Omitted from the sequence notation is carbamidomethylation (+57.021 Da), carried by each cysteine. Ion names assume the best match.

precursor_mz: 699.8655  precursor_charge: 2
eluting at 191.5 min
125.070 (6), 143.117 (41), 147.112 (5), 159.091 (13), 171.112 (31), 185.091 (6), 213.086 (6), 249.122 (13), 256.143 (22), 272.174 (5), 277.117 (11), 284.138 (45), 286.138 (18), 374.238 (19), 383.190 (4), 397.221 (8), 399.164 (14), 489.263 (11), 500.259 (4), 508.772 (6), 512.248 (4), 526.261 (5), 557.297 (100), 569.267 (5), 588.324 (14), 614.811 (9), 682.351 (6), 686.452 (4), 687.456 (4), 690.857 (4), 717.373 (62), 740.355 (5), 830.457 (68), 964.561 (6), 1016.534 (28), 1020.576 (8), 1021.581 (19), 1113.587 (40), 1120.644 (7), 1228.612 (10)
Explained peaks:
ion	m/z
y1 +K	147.11
y4 +GGI	374.24
y5 +D	489.26
y7 +EV	717.37
y8 +I	830.46
y9 +W	1016.53
y9²⁺	508.77
y10 +P	1113.59
y10²⁺	557.30
y11 +D	1228.61
y11²⁺	614.81
b2 +GL	171.11
b3 +D	286.14
b4 +P	383.19
b5 +W	569.27
b6 +I	682.35
y9-NH3²⁺	500.26
a2	143.12
precursor-H2O²⁺	690.86
int. DP-CO	185.09
int. DP	213.09
int. PW-CO	256.14
int. PW	284.14
int. PWI	397.22
int. DPW	399.16
int. LDPW	512.25
int. PWIE	526.26
int. PWIEVD	740.36
W immonium	159.09
Leading candidate: GLDPWIEVDGGIK
Estimated confidence: 0.85
Could also be: GLDPWIEVDGGLK (prob. 0.10)
I/L variants: identical fragment masses.
Modified residues: none
Chemical formula: C64H99N15O20
Theoretical neutral mass: 1397.7191 Da
Precursor mass error: -1.9 ppm
Share of listed intensity explained: 86%
Backbone bonds with an ion: 8 of 12
Observed mass: 1397.716 Da

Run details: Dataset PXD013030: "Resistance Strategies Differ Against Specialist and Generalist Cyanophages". The sample: organism: Synechococcus; treatment: cyanophage infection. Protease: trypsin. Spectra were recorded on Q Exactive using HCD fragmentation.